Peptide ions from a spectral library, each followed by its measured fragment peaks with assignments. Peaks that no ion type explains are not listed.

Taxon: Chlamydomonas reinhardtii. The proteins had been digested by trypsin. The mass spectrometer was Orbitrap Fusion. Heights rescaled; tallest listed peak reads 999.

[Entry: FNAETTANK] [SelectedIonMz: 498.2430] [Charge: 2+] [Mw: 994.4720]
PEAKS
m/z = 120.081 | RelativeIntensity = 999 | ion = F immonium
m/z = 129.102 | RelativeIntensity = 99 | ion = y_1-H2O
m/z = 147.113 | RelativeIntensity = 130 | ion = y_1
m/z = 245.092 | RelativeIntensity = 175 | ion = b_2-NH3
m/z = 261.155 | RelativeIntensity = 184 | ion = y_2
m/z = 262.118 | RelativeIntensity = 374 | ion = b_2
m/z = 333.156 | RelativeIntensity = 101 | ion = b_3
m/z = 424.709 | RelativeIntensity = 96 | ion = y_8 2+
m/z = 433.240 | RelativeIntensity = 125 | ion = y_4
m/z = 534.287 | RelativeIntensity = 461 | ion = y_5
m/z = 663.330 | RelativeIntensity = 307 | ion = y_6
m/z = 734.367 | RelativeIntensity = 599 | ion = y_7
m/z = 831.383 | RelativeIntensity = 129 | ion = y_8-NH3
m/z = 848.410 | RelativeIntensity = 125 | ion = y_8
m/z = 849.414 | RelativeIntensity = 125 | ion = y_8 13C
Estimated confidence: 99%